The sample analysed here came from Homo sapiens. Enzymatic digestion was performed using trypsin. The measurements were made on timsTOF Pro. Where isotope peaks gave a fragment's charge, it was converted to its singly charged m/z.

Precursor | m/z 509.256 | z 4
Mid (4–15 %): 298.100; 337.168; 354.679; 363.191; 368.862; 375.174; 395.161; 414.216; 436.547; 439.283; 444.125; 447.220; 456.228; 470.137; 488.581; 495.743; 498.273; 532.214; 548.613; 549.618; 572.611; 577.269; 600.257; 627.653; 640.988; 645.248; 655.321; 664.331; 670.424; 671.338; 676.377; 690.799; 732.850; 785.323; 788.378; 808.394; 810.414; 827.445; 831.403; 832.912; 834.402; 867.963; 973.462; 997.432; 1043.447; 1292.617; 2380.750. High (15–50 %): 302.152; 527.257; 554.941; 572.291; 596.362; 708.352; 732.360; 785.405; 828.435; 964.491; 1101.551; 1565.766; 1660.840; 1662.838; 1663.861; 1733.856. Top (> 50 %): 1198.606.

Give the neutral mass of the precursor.
The calculation (m/z − 1.00728) × 4 returns 2032.995 Da.

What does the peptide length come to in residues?
Number of residues: 18.

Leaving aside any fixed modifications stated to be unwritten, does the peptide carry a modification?
Yes, as follows: carbamidomethylation on C12.

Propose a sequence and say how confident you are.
{"PGFAPTHQPHHC(cam)APARPR": 0.99}

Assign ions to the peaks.
b3 at 302.152, b7^2 at 354.679, y7^2 at 414.216, y12^3 at 488.581, b10-NH3^2 at 527.257, internal-PHHC(cam) at 532.214, y5 at 596.362, y11-NH3^2 at 655.321, b7 at 708.352, y12^2 at 732.360, y7-NH3 at 810.414, y7 at 827.445, y14^2 at 831.403, y8 at 964.491, y9 at 1101.551, y10 at 1198.606